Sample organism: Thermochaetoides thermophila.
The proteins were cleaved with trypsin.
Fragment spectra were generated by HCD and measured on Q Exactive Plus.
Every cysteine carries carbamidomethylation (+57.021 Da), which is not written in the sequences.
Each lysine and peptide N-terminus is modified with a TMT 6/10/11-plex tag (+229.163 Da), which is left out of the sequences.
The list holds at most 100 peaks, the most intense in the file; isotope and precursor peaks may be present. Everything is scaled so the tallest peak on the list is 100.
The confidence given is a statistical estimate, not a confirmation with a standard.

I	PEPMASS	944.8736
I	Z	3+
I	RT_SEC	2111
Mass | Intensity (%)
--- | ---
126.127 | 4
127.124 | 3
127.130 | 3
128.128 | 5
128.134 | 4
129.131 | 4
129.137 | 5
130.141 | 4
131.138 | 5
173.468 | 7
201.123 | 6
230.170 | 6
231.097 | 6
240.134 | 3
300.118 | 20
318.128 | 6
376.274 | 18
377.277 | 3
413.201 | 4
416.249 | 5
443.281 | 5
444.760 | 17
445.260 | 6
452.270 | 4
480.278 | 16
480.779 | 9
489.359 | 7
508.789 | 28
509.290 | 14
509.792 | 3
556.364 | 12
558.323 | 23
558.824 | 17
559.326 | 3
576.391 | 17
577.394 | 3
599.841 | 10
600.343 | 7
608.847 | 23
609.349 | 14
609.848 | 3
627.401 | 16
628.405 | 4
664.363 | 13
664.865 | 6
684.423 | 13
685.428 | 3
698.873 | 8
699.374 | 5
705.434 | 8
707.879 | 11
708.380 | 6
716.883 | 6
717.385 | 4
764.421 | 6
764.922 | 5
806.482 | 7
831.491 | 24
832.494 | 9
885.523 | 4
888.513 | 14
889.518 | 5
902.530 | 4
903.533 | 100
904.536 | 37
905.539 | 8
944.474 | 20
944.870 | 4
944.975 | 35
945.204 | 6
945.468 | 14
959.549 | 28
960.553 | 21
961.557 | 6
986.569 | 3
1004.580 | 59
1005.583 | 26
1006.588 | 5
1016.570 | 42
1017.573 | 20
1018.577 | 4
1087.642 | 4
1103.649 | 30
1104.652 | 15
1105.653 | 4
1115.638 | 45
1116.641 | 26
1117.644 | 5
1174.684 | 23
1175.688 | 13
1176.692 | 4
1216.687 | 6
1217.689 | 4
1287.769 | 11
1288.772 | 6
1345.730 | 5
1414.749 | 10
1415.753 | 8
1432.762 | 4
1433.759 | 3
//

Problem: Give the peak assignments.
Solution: 126.127 tag reporter, 127.124 tag reporter, 127.130 tag reporter, 128.128 tag reporter, 128.134 tag reporter, 129.131 tag reporter, 129.137 tag reporter, 130.141 tag reporter, 131.138 tag reporter, 201.123 int(VT), 230.170 cleaved tag, 231.097 int(TE), 300.118 int(TES-H2O), 318.128 int(TES), 376.274 y1, 377.277 y1 iso1, 443.281 b2, 452.270 y6++, 489.359 y2, 556.364 b3, 576.391 y3, 577.394 y3 iso1, 627.401 b4, 628.405 b4 iso1, 684.423 b5, 685.428 b5 iso1, 705.434 y4, 806.482 y5, 831.491 b6, 832.494 b6 iso1, 885.523 y6-H2O, 888.513 b7, 889.518 b7 iso1, 903.533 y6, 904.536 y6 iso1, 905.539 y6 iso2, 944.870 parent+++, 945.204 parent+++ iso1, 959.549 b8, 960.553 b8 iso1, 961.557 b8 iso2, 986.569 y7-H2O, 1004.580 y7, 1005.583 y7 iso1, 1006.588 y7 iso2, 1016.570 b9, 1017.573 b9 iso1, 1018.577 b9 iso2, 1087.642 a10, 1103.649 y8, 1104.652 y8 iso1, 1105.653 y8 iso2, 1115.638 b10, 1116.641 b10 iso1, 1117.644 b10 iso2, 1174.684 y9, 1175.688 y9 iso1, 1176.692 y9 iso2, 1216.687 b11, 1217.689 b11 iso1, 1287.769 y10, 1288.772 y10 iso1, 1345.730 b12, 1414.749 b13-H2O, 1415.753 b13-H2O iso1, 1432.762 b13, 1433.759 b13 iso1

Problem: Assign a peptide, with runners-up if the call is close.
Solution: NVLAGFGAGVTESLLAVTPTESIK (near certain, 99%)

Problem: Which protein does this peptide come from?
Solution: Putative transport protein (CTHT_0049650, G0SBB7, Chaetomium thermophilum), residues 106 to 129.